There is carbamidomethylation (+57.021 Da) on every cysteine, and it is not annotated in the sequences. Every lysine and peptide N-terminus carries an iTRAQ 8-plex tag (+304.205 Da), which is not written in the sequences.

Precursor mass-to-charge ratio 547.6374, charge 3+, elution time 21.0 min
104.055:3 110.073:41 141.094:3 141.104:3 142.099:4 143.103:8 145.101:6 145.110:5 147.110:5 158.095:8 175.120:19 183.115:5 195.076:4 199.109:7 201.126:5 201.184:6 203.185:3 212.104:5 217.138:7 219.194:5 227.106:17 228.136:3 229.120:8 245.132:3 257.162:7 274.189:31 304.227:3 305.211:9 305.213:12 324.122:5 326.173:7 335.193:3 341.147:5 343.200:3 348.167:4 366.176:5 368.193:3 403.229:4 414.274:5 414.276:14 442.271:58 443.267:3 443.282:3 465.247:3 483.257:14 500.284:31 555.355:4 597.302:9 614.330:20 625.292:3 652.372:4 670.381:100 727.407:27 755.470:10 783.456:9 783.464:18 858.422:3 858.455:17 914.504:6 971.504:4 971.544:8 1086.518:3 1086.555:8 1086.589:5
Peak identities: {"b3": 670.381, "b1": 442.271, "immonium H": 110.073, "y2": 274.189, "y4": 500.284, "y6": 727.407, "y5": 614.330, "y1": 175.120, "b4": 783.464, "y7": 858.455, "a1": 414.276, "y4-NH3": 483.257, "whole tag": 305.213, "a4": 755.470, "y5-NH3": 597.302, "internal LD": 229.120, "y8": 971.544, "y9": 1086.555, "y1-NH3": 158.095, "y2-NH3": 257.162, "internal LM-CO": 217.138, "internal PEV": 326.173, "b5": 914.504, "internal NPE": 341.147, "internal NP": 212.104, "y3": 403.229, "b2": 555.355, "b3-H2O": 652.372, "internal LM": 245.132, "immonium M": 104.055, "internal LN": 228.136}
Interpretation: HLDLMLNPEVR, near certain, 99%
Modifications: only the fixed ones | Precursor mass error: -7.2 ppm | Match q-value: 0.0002 | Measured neutral mass: 1639.890 Da | Residues whose order the peaks leave open: none

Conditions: This sample is of Arachis hypogaea origin. Experimental condition: run type: fraction series; material: shell; extract: high-pH reversed-phase peptide fraction; itraq channels: mixed treatment conditions. The protein sample was treated with trypsin for digestion. The peptides were measured on TripleTOF 5600.